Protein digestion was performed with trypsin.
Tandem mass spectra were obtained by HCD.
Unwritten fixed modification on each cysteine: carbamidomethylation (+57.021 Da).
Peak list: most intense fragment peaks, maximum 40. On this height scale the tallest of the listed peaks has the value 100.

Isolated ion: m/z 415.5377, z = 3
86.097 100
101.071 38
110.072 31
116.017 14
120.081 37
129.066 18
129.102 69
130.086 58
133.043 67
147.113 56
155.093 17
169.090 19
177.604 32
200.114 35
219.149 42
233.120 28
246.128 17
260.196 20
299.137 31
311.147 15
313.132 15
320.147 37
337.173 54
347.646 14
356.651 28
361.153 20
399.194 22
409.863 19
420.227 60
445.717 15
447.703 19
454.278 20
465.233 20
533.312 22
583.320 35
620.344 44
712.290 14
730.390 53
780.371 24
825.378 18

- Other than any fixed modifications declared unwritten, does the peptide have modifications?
  Yes, the peptide carries carbamylation on the N-terminus.

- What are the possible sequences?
  (carb)-RHQCSICLK - 99%

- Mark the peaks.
  86.097 → Imm-L/I
101.071 → Imm-Q
110.072 → Imm-H
129.102 → y1-H2O
130.086 → y1-NH3
133.043 → Imm-C(cam)
147.113 → y1
169.090 → b2^2+
200.114 → b1
233.120 → b3^2+
260.196 → y2
313.132 → b4^2+
320.147 → b2-NH3
337.173 → b2
347.646 → b5-H2O^2+
356.651 → b5^2+
361.153 → CSI internal
409.863 → p-NH3^3+
420.227 → y3
445.717 → y7-H2O^2+
465.233 → b3
533.312 → y4
620.344 → y5
712.290 → b5
780.371 → y6
825.378 → b6